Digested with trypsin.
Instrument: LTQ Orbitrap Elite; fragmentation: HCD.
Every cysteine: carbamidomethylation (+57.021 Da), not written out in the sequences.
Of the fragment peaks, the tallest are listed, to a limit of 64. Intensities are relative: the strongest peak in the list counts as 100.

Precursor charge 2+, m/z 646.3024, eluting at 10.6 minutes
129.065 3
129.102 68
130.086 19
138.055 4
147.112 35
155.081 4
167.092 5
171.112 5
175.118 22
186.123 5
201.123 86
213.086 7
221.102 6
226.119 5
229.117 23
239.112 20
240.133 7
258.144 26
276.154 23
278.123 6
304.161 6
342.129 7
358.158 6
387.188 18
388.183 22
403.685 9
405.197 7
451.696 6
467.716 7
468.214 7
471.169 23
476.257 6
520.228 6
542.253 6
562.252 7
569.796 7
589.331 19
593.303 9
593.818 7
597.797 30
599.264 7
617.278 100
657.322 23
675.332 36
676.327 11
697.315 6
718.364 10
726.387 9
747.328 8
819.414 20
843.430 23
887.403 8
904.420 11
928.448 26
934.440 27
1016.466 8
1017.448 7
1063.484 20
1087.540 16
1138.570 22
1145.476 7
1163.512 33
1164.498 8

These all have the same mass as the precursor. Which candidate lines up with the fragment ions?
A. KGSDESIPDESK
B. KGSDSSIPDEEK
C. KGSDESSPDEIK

B = KGSDSSIPDEEK. b and y ions matched to peaks: 6 for A, 14 for B and 6 for C.

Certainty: secure, 99%
Annotated peaks:
  129.102 y(1)-H2O
  130.086 y(1)-NH3
  147.112 y(1)
  186.123 b(2)
  258.144 y(2)-H2O
  276.154 y(2)
  342.129 internal PDE
  387.188 y(3)-H2O
  388.183 b(4)
  405.197 y(3)
  471.169 internal PDEE
  520.228 y(4)
  562.252 b(6)
  599.264 y(5)-H2O
  617.278 y(5)
  657.322 b(7)-H2O
  675.332 b(7)
  887.403 b(9)
  904.420 y(8)
  1016.466 b(10)
  1145.476 b(11)
  1163.512 y(11)